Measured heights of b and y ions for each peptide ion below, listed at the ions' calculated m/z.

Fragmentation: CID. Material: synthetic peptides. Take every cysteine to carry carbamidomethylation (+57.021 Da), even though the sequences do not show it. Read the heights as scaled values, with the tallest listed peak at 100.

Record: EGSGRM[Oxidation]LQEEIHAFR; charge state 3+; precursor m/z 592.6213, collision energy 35
265.645 17.2 <y4^2+>
322.187 18.8 <y2>
374.176 3.1 <b7^2+>
386.709 7.8 <y6^2+>
393.224 26.6 <y3>
438.206 1.6 <b8^2+>
451.230 4.7 <y7^2+>
502.727 3.1 <b9^2+>
515.259 3.1 <y8^2+>
530.283 56.2 <y4>
567.248 10.9 <b10^2+>
571.801 100.0 <y9^2+>
623.790 4.7 <b11^2+>
643.367 20.3 <y5>
645.319 3.1 <y10^2+>
692.320 9.4 <b12^2+>
727.838 4.7 <b13^2+>
747.345 4.7 <b7>
751.880 4.7 <y12^2+>
772.410 14.1 <y6>
795.396 9.4 <y13^2+>
801.372 4.7 <b14^2+>
823.907 4.7 <y14^2+>
875.404 3.1 <b8>
901.453 15.6 <y7>
1004.447 3.1 <b9>
1029.511 1.6 <y8>
1133.489 4.7 <b10>
1246.573 3.1 <b11>

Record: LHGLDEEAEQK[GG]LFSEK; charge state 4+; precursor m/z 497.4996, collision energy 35
251.150 2.0 <b2>
255.632 10.0 <y4^2+>
268.645 4.0 <b5^2+>
276.155 1.0 <y2>
308.172 2.0 <b3>
312.174 5.0 <y5^2+>
333.166 8.0 <b6^2+>
363.187 17.0 <y3>
397.688 18.0 <b7^2+>
398.544 14.0 <y9^3+>
421.256 3.0 <b4>
433.206 24.0 <b8^2+>
441.558 3.0 <y10^3+>
455.553 39.0 <b11^3+>
484.572 37.0 <y11^3+>
510.256 75.0 <y4>
522.914 3.0 <y12^3+>
536.283 12.0 <b5>
542.270 6.0 <b13^3+>
561.793 26.0 <y8^2+>
571.281 10.0 <b14^3+>
579.616 2.0 <y14^3+>
597.312 61.0 <y9^2+>
623.340 15.0 <y5>
625.302 6.0 <y15^3+>
661.833 17.0 <y10^2+>
665.325 11.0 <b6>
682.826 100.0 <b11^2+>
726.354 5.0 <y11^2+>
739.368 24.0 <b12^2+>
783.868 2.0 <y12^2+>
794.368 6.0 <b7>
865.478 2.0 <y6>

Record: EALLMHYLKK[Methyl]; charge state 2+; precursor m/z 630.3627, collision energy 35
201.087 9.0 <b2>
289.223 5.0 <y2>
314.171 19.0 <b3>
351.719 7.0 <y5^2+>
402.307 7.0 <y3>
417.239 10.0 <y6^2+>
427.255 6.0 <b4>
473.781 28.0 <y7^2+>
530.323 62.0 <y8^2+>
550.302 1.0 <b9^2+>
558.296 4.0 <b5>
565.371 26.0 <y4>
565.841 38.0 <y9^2+>
695.354 8.0 <b6>
702.430 72.0 <y5>
833.470 100.0 <y6>
858.418 9.0 <b7>
946.554 44.0 <y7>
971.502 20.0 <b8>
1059.638 9.0 <y8>
1099.597 24.0 <b9>

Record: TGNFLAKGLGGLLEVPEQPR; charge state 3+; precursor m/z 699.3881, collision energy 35
272.172 4.0 <y2>
313.666 13.0 <y5^2+>
363.201 3.0 <y6^2+>
400.230 3.0 <y3>
420.188 1.0 <b4>
427.722 1.0 <y7^2+>
480.269 1.0 <b10^2+>
484.264 7.0 <y8^2+>
529.273 3.0 <y4>
540.806 1.0 <y9^2+>
565.322 5.0 <b12^2+>
569.317 6.0 <y10^2+>
597.828 4.0 <y11^2+>
604.309 1.0 <b6>
621.864 15.0 <b13^2+>
626.326 100.0 <y5>
654.370 2.0 <y12^2+>
682.880 8.0 <y13^2+>
686.385 21.0 <b14^2+>
725.394 22.0 <y6>
732.404 11.0 <b7>
735.919 32.0 <b15^2+>
784.446 1.0 <b16^2+>
789.425 2.0 <b8>
854.437 24.0 <y7>
902.509 8.0 <b9>
912.523 6.0 <y17^2+>
959.531 4.0 <b10>
961.523 2.0 <b19^2+>
967.521 6.0 <y8>
969.544 2.0 <y18^2+>
1016.552 1.0 <b11>
1129.636 5.0 <b12>
1242.720 2.0 <b13>
1371.763 1.0 <b14>
1470.832 3.0 <b15>

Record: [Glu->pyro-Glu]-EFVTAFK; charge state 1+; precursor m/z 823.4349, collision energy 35
259.108 4.0 <b2>
294.181 75.0 <y2>
358.176 33.0 <b3>
365.218 46.0 <y3>
459.224 90.0 <b4>
466.266 79.0 <y4>
530.261 100.0 <b5>
565.334 21.0 <y5>
677.329 19.0 <b6>

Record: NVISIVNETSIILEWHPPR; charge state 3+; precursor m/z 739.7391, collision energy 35
214.119 1.0 <b2>
327.203 4.0 <b3>
414.235 1.0 <b4>
624.348 1.0 <y10^2+>
626.387 3.0 <b6>
674.872 1.0 <y11^2+>
796.415 7.0 <y13^2+>
821.405 2.0 <y6>
845.949 21.0 <y14^2+>
902.491 8.0 <y15^2+>
946.007 47.0 <y16^2+>
1002.549 100.0 <y17^2+>
1057.552 3.0 <b10>

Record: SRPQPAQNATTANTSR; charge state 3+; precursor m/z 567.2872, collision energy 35
244.140 4.4 <b2>
262.151 2.9 <y2>
319.174 7.4 <b6^2+>
325.167 2.9 <y6^2+>
363.199 2.9 <y3>
375.691 5.9 <y7^2+>
383.204 14.7 <b7^2+>
440.225 11.8 <b8^2+>
468.231 7.4 <y9^2+>
469.252 11.8 <b4>
475.744 100.0 <b9^2+>
477.242 19.1 <y4>
526.268 47.1 <b10^2+>
532.260 7.4 <y10^2+>
548.279 26.5 <y5>
576.791 14.7 <b11^2+>
612.310 19.1 <b12^2+>
616.305 11.8 <y12^2+>
637.342 5.9 <b6>
649.326 26.5 <y6>
669.331 5.9 <b13^2+>
719.855 11.8 <b14^2+>
728.861 19.1 <y14^2+>
750.374 50.0 <y7>
763.371 4.4 <b15^2+>
765.400 7.4 <b7>
821.411 5.9 <y8>
879.443 2.9 <b8>
935.454 7.4 <y9>
950.480 4.4 <b9>
1063.513 1.5 <y10>

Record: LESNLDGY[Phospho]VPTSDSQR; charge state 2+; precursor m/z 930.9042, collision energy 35
390.210 5.0 <y3>
444.209 3.0 <b4>
505.237 4.0 <y4>
557.293 5.0 <b5>
592.269 6.0 <y5>
652.761 1.0 <y11^2+>
672.320 9.0 <b6>
693.316 3.0 <y6>
709.303 1.0 <y12^2+>
729.341 4.0 <b7>
766.325 4.0 <y13^2+>
790.369 100.0 <y7>
809.841 6.0 <y14^2+>
874.362 7.0 <y15^2+>
889.437 27.0 <y8>
972.371 12.0 <b8>
1071.439 47.0 <b9>
1132.467 7.0 <y9>
1189.489 20.0 <y10>
1269.540 3.0 <b11>
1304.516 19.0 <y11>
1356.572 1.0 <b12>
1417.599 3.0 <y12>
1471.599 3.0 <b13>
1686.689 2.0 <b15>

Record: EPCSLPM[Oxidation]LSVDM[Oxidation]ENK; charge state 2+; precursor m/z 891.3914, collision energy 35
537.234 3.0 <y4>
587.249 3.0 <b5>
598.270 6.0 <y10^2+>
652.261 12.0 <y5>
654.812 2.0 <y11^2+>
751.329 6.0 <y6>
778.344 9.0 <y13^2+>
826.870 2.0 <y14^2+>
831.338 1.0 <b7>
838.361 18.0 <y7>
944.422 1.0 <b8>
951.445 6.0 <y8>
1098.481 1.0 <y9>
1130.522 1.0 <b10>
1195.533 100.0 <y10>
1308.617 3.0 <y11>
1395.649 2.0 <y12>

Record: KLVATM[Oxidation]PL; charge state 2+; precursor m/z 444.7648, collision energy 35
132.102 1.0 <y1>
229.155 89.0 <y2>
242.186 11.0 <b2>
330.691 2.0 <b6^2+>
341.255 21.0 <b3>
376.190 36.0 <y3>
379.217 10.0 <b7^2+>
412.292 20.0 <b4>
477.238 11.0 <y4>
513.340 34.0 <b5>
548.275 20.0 <y5>
647.343 5.0 <y6>
660.375 100.0 <b6>
757.428 8.0 <b7>
760.427 1.0 <y7>